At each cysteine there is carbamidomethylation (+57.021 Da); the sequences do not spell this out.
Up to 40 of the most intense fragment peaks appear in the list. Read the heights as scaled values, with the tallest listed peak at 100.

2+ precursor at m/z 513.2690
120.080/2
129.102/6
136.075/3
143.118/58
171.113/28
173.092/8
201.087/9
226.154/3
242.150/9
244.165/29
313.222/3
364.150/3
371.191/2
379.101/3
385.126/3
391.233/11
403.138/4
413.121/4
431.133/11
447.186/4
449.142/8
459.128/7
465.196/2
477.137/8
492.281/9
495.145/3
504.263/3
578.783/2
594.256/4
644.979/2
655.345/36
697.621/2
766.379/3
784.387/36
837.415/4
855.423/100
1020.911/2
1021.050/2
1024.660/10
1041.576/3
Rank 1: GLAEYTFPK - near certain
Molecular formula: C49H72N10O14
Theoretical neutral mass: 1024.5229 Da
Error: +0.5 ppm
Matched intensity: 81%
Cleavages seen: 6 of 8
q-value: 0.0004
Taxon: Homo sapiens
Order not fixed by the main ion series: G1-L2, P8-K9
Interpreted peaks: imm F at 120.080; y1-H2O at 129.102; imm Y at 136.075; a2 at 143.118; b2 at 171.113; internal AE-CO at 173.092; internal AE at 201.087; y2-H2O at 226.154; b3 at 242.150; y2 at 244.165; internal AEY at 364.150; b4 at 371.191; y3 at 391.233; internal AEYT at 465.196; y4 at 492.281; p-H2O++ at 504.263; y5 at 655.345; y6-H2O at 766.379; y6 at 784.387; y7-H2O at 837.415; y7 at 855.423

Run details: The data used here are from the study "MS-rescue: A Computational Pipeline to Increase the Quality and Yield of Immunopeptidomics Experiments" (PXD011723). Organism of origin: Homo sapiens. No protease was used to prepare these peptides. Analysis was carried out on Orbitrap Fusion Lumos.